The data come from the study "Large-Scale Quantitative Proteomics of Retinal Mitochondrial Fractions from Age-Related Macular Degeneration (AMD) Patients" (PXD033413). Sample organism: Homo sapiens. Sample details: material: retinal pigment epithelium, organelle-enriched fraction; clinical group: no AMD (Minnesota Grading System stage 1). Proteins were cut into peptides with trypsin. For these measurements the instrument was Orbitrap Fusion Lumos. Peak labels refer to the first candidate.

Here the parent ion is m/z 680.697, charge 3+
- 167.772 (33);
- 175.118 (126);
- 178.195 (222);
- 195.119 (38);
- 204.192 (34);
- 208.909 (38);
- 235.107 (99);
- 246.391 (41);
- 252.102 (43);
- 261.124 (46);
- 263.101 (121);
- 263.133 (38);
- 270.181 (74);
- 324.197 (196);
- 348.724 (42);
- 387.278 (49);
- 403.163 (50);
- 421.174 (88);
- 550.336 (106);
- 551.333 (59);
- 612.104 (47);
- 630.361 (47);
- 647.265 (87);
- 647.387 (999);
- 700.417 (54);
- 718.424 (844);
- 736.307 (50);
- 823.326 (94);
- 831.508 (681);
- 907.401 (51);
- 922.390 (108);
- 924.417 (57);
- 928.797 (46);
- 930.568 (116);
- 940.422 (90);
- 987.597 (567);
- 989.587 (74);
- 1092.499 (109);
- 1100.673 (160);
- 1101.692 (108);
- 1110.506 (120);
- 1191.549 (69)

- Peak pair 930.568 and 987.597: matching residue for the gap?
  Delta = 57.029; match: glycine (G) (residue mass 57.021).

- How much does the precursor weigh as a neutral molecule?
  2039.069 Da, found by subtracting 1.00728 from the m/z and multiplying the difference by 3.

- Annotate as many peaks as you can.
    175.118 y1
  235.107 a2
  261.124 int(PY)
  263.101 b2
  270.181 int(VLG)
  324.197 y5(2+)
  387.278 y3
  421.174 int(DSFA)
  550.336 y4
  630.361 y5-NH3
  647.387 y5
  718.424 y6
  736.307 b7-H2O
  823.326 b8-H2O
  831.508 y7
  922.390 b9-H2O
  930.568 y8
  940.422 b9
  987.597 y9
  1092.499 b11-H2O
  1100.673 y10
  1110.506 b11
  1191.549 b12-H2O

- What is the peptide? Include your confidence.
  FDSFADASVLGVLAPYVLR
Assignment confidence: 98%

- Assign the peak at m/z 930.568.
  The ion at m/z 930.568 is y8, corresponding to the last 8 residues (VLAPYVLR), charge 1+.

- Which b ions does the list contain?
  b2, b9 and b11.

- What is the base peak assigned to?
  The signal at m/z 647.387 is annotated y5: the last 5 residues (PYVLR), charge 1+.

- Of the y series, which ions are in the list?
  y1, y3, y4, y5, y6, y7, y8, y9 and y10.